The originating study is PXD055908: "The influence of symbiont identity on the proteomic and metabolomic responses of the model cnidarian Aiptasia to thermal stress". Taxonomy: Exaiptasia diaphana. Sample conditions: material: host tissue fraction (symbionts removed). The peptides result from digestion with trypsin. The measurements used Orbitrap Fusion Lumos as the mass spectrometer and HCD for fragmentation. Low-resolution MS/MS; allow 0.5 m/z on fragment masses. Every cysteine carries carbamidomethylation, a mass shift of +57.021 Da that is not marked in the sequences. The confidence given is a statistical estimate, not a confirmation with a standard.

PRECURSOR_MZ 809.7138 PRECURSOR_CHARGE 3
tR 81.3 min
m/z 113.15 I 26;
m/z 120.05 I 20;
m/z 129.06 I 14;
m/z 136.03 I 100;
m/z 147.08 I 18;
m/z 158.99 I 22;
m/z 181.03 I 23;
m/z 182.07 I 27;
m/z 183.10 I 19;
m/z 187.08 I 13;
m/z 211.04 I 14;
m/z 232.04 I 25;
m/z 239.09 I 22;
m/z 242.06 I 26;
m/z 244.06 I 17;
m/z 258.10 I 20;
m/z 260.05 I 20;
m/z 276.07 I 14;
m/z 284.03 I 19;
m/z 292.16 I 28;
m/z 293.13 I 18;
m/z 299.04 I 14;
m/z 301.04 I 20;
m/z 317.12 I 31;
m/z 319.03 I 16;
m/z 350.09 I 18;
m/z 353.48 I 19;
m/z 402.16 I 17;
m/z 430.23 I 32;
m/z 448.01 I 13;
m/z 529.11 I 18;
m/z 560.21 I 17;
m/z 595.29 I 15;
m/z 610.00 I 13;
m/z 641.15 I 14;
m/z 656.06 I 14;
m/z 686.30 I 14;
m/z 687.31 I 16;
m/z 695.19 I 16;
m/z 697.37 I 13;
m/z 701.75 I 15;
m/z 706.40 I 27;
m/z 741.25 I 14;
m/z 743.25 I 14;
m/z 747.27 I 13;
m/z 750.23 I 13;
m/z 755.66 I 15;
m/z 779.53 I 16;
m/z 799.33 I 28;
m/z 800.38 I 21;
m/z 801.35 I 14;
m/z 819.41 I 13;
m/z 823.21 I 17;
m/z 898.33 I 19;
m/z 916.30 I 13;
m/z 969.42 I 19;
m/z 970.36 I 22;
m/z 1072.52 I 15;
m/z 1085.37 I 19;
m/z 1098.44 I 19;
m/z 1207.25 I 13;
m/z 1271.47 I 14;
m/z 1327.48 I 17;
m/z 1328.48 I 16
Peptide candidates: no reliable match
Neutral mass: 2426.120 Da